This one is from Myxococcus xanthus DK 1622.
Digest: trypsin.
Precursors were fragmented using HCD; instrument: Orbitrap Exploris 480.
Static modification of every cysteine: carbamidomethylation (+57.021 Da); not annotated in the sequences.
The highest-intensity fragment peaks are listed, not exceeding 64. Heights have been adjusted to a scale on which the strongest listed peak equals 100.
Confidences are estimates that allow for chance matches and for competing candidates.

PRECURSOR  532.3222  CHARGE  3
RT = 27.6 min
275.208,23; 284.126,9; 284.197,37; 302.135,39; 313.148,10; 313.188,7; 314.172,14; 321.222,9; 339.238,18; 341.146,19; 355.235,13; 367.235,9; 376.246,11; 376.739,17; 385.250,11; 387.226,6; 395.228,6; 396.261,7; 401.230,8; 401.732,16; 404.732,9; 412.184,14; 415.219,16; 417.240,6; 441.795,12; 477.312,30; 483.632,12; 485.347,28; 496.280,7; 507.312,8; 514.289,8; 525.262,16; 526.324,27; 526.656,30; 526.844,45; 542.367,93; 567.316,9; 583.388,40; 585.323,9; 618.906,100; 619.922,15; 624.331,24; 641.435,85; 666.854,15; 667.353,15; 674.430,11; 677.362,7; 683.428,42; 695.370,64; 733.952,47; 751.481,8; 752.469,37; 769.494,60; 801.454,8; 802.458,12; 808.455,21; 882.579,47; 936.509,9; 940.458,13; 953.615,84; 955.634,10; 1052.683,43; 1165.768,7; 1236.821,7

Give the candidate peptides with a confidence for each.
GATEALVALQVGPLKK
Match confidence: confident, 99%

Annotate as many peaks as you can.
{"275.208": "y(2)", "284.126": "int. ATE-18", "284.197": "int. ALV", "302.135": "int. ATE", "313.188": "int. ALQ", "314.172": "int. EAL", "321.222": "y(6)^2", "339.238": "int. PLK", "341.146": "b(4)-18", "355.235": "int. ALVA", "367.235": "int. VGPL", "376.739": "y(7)-17^2", "385.250": "y(7)^2", "396.261": "int. GPLK", "412.184": "b(5)-18", "415.219": "int. TEAL", "441.795": "y(8)^2", "477.312": "y(9)^2", "485.347": "y(4)", "526.324": "p-18^3", "526.656": "p-18^3 13C", "526.844": "y(10)^2", "542.367": "y(5)", "583.388": "y(11)^2", "618.906": "y(12)^2", "624.331": "b(7)-18", "641.435": "y(6)", "683.428": "y(13)^2", "695.370": "b(8)-18", "733.952": "y(14)^2", "752.469": "y(7)-17", "769.494": "y(7)", "808.455": "b(9)-18", "882.579": "y(8)", "936.509": "b(10)-18", "953.615": "y(9)", "1052.683": "y(10)", "1165.768": "y(11)"}

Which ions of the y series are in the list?
y2, y4, y5, y6, y7, y8, y9, y10, y11, y12, y13 and y14.

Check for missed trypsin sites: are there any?
1 missed: after K15.

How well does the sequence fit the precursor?
theoretical_mz=532.3224; error=-0.4 ppm.

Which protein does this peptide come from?
DUF2169 domain-containing protein (MXAN_7132, Q1CWH8), residues 105 to 120.